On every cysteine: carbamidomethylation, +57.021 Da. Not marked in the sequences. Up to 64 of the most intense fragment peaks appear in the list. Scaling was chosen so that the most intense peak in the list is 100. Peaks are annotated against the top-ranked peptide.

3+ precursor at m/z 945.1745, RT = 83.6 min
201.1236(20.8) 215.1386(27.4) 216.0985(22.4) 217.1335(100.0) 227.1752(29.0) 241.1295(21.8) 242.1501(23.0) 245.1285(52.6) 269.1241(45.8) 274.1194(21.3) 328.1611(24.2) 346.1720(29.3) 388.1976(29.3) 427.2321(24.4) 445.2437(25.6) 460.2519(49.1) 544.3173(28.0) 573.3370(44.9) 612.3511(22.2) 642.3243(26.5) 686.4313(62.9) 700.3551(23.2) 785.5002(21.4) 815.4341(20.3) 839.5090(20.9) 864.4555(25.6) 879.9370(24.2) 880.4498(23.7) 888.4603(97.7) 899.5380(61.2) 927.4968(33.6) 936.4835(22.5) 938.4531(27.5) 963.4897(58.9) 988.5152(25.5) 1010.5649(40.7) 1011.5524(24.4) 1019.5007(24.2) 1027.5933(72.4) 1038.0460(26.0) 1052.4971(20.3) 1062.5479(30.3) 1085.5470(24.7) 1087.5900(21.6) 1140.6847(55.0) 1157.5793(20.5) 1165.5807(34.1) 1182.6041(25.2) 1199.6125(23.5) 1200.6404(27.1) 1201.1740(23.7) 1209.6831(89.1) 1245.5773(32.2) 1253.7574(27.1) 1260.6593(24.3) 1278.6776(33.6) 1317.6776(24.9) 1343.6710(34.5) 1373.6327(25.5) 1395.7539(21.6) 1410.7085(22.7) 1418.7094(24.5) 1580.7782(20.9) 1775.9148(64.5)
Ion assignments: 612.3511 -> y5; 963.4897 -> y8; 1062.5479 -> y9; 1418.7094 -> y12; 1775.9148 -> y15; 888.4603 -> y15^2; 988.5152 -> y17^2; 1038.0460 -> y18^2; 1087.5900 -> y19^2; 216.0985 -> b2; 879.9370 -> y15-17^2; 936.4835 -> y16-17^2; 642.3243 -> b6-18; 927.4968 -> b9-18; 445.2437 -> internal-PFTV; 544.3173 -> internal-PFTVV
Sequences that fit:
* NTPFTVVVSLPLFNNQVSTYHVQTK | 90%
Chemical formula: C130H201N33O38 | Monoisotopic mass: 2832.4810 Da | Cleavages seen: 9 of 24 | Precursor neutral mass: 2832.502 Da
Probably co-isolated: GNPFPSIVTHSTDGGLLIQNVLLNQAK/3 at m/z 945.18, with 269.1241 -> b3; 460.2519 -> y4; 573.3370 -> y5; 899.5380 -> y8; 1027.5933 -> y9; 1140.6847 -> y10; 1253.7574 -> y11; 1580.7782 -> b16

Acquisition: The sample analysed here came from Nasonia vitripennis. The protease here was trypsin. Note that the instrument was Q Exactive HF.